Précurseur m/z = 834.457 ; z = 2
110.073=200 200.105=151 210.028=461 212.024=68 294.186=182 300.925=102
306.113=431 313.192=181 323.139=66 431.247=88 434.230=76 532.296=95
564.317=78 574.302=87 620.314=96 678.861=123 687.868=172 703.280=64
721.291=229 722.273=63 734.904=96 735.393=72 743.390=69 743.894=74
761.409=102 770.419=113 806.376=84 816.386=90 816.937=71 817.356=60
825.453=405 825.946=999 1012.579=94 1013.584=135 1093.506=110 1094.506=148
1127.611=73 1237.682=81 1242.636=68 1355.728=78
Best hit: QAIIDDGRPAVTHFK
P(correct): 99%
Chemical formula: C74H118N22O22
Monoisotopic mass: 1666.8791 Da
Matched intensity: 56%
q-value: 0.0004
Taxon: Carnobacterium maltaromaticum
Precursor neutral mass: 1666.899 Da
Ions assigned: 825.946 is p-NH3++, 825.453 is p-H2O++, 110.073 is imm. H, 294.186 is y2, 313.192 is b3, 687.868 is b13++, 200.105 is b2, 678.861 is b13-H2O++, 770.419 is y14++, 761.409 is b14++, 734.904 is y13++, 532.296 is y4, 1012.579 is y9, 431.247 is y3, 1237.682 is b12, 1355.728 is y12, 564.317 is y10++, 1127.611 is y10, 1242.636 is y11

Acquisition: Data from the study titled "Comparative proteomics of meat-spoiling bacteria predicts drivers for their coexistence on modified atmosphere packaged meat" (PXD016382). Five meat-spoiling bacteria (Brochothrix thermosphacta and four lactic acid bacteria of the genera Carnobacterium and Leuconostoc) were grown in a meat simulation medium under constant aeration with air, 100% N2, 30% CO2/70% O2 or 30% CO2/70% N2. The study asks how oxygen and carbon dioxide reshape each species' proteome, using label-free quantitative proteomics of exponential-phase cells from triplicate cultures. Conditions of this sample: material: bacterial cells; medium: meat simulation medium; time: exponential growth phase. enzyme=trypsin. Instrument and fragmentation method: Q Exactive HF-X, HCD.